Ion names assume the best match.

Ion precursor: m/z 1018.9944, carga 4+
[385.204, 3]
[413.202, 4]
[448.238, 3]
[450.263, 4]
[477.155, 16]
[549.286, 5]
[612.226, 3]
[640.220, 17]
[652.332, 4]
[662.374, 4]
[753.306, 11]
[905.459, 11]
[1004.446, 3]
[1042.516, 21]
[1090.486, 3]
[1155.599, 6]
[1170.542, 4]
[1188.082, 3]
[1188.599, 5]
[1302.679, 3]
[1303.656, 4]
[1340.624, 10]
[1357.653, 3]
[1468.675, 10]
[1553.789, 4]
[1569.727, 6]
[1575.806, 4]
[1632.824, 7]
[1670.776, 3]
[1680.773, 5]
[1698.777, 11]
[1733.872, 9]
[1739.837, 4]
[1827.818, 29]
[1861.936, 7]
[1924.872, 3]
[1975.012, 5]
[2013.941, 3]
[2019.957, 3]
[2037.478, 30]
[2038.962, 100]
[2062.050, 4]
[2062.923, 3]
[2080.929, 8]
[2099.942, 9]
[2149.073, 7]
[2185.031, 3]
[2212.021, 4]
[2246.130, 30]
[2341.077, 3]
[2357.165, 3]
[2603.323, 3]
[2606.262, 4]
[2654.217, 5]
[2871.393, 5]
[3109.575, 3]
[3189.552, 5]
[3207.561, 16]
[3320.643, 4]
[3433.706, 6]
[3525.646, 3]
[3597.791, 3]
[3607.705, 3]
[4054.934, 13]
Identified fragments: 448.238: y_4, 549.286: y_5 +T, 662.374: y_6 +L, 905.459: y_8 +QD, 1042.516: y_9 +H, 1155.599: y_10 +I, 1302.679: y_11 +F, 1575.806: y_14 +SSV, 1632.824: y_15 +G, 1733.872: y_16 +T, 1861.936: y_17 +Q, 1975.012: y_18 +L, 2062.050: y_19 +S, 2149.073: y_20 +S, 2246.130: y_21 +P, 1188.082: y_22^2+ +E, 3207.561: y_29, 3320.643: y_30 +L, 3433.706: y_31 +L, 477.155: b_3 +C(+39.99)FW, 640.220: b_4 +Y, 753.306: b_5 +L, 1090.486: b_8 +LHS, 1340.624: b_10 +IH, 1468.675: b_11 +Q, 1569.727: b_12 +T, 1698.777: b_13 +E, 1827.818: b_14 +E, 1924.872: b_15 +P, 2212.021: b_18 +SSL, 1170.542: b_19^2+ +Q, 2357.165: y_22-18, 3189.552: y_29-18, 1680.773: b_13-18, 2080.929: b_17-18, 2654.217: b_23-18, 3607.705: b_31-18, 612.226: a_4, 1670.776: a_13
Candidates:
* C(+39.99)FWYLLHSIHQTEEPSSLQTGSSVFIHQDLTSVDK (prob. 70%)
Precursor neutral mass: 4071.948 Da

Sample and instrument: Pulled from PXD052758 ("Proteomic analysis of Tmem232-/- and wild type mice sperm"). This one is from Mus musculus. Recorded for this sample: material: sperm from caudal epididymis; time: 8 weeks old; multiplexed genotypes: Tmem232 knockout and wild type. The protease used was trypsin. Data were collected on timsTOF Pro. Charge deconvolution was applied to those fragments whose charge was readable.